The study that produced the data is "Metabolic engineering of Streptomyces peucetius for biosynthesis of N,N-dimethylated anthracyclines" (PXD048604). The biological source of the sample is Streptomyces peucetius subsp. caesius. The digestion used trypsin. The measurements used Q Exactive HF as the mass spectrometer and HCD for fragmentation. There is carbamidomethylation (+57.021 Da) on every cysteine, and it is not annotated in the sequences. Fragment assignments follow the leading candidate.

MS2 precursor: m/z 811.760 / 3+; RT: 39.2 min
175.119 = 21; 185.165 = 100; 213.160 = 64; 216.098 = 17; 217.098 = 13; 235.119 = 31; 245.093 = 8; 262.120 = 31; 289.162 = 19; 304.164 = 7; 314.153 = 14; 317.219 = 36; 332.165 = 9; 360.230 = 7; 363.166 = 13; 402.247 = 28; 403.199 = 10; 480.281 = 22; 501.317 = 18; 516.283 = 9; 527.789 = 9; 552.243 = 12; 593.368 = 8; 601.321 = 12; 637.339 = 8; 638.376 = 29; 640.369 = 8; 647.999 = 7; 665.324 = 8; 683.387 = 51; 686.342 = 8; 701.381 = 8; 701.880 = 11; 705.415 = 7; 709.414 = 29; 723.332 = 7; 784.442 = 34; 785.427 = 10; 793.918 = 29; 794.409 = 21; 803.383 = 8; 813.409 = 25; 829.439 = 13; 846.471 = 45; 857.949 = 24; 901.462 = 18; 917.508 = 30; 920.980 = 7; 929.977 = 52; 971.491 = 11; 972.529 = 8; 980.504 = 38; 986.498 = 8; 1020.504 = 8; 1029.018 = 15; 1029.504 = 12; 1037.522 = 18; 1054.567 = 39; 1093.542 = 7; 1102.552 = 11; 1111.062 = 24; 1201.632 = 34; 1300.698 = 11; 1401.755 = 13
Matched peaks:
y(1) 175.119
y(3) 289.162
y(4) 402.247
y(5) 501.317
y(6) 638.376
y(7) 709.414
y(8) 846.471
y(9) 917.508
y(10) 1054.567
y(10)^2 527.789
y(11) 1201.632
y(11)^2 601.321
y(12) 1300.698
y(13) 1401.755
y(13)^2 701.381
y(15)^2 793.918
y(16)^2 829.439
y(17)^2 857.949
y(18)^2 901.462
y(19)^2 929.977
y(20)^2 980.504
y(21)^2 1037.522
y(22)^2 1111.062
b(2) 213.160
b(3) 360.230
b(16)^2 794.409
y(19)-H2O^2 920.980
y(20)-H2O^2 971.491
y(21)-NH3^2 1029.018
y(22)-NH3^2 1102.552
a(2) 185.165
int. NT 216.098
int. FN 262.120
int. FNT 363.166
y(13)^2+i 701.880
ID: IVFNTGSGAGQTVFHAHAHVLGGR (very high, 99%)
Theoretical neutral mass: 2432.2462 Da | Intensity explained: 68% | Bond coverage: 20 of 23 | Neutral mass: 2432.258 Da | Order taken from the database: I1-V2, G10-Q11